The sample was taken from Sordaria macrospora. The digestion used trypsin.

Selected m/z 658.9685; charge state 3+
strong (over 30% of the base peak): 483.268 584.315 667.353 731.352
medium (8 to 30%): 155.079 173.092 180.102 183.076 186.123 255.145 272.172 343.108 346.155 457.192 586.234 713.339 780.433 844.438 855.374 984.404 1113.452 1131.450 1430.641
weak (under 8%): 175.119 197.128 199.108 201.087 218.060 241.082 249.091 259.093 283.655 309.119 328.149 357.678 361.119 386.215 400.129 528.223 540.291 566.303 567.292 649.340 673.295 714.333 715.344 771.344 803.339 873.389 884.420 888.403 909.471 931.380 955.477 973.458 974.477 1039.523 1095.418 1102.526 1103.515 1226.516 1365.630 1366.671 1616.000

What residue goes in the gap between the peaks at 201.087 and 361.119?
It works out to 160.032, which fits cysteine (C) with carbamidomethylation (residue mass 160.031).

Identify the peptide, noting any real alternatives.
EAC(+57.02)GKPTEEELM(+15.99)TPNPR
Assignment confidence: 99%
Close rivals: -

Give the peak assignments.
173.092: a2; 175.119: y1; 183.076: b2-18; 186.123: int GK; 199.108: int PT; 201.087: b2; 218.060: int C(+57.02)G; 241.082: int EE-18; 249.091: int M(+15.99)T; 255.145: y2-17; 259.093: int EE; 272.172: y2; 283.655: y5-18^2; 328.149: int PTE; 343.108: b3-18; 346.155: int C(+57.02)GK; 361.119: b3; 386.215: y3; 400.129: b4-18; 457.192: int PTEE; 483.268: y4; 528.223: b5-18; 566.303: y5-18; 567.292: y5-17; 584.315: y5; 586.234: int PTEEE; 667.353: y6-64; 713.339: y6-18; 714.333: y6-17; 715.344: y12^2; 731.352: y6; 780.433: y7-64; 844.438: y7; 855.374: b8-18; 873.389: b8; 955.477: y8-18; 984.404: b9-18; 1102.526: y9; 1113.452: b10-18; 1131.450: b10

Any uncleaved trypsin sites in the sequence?
It has none.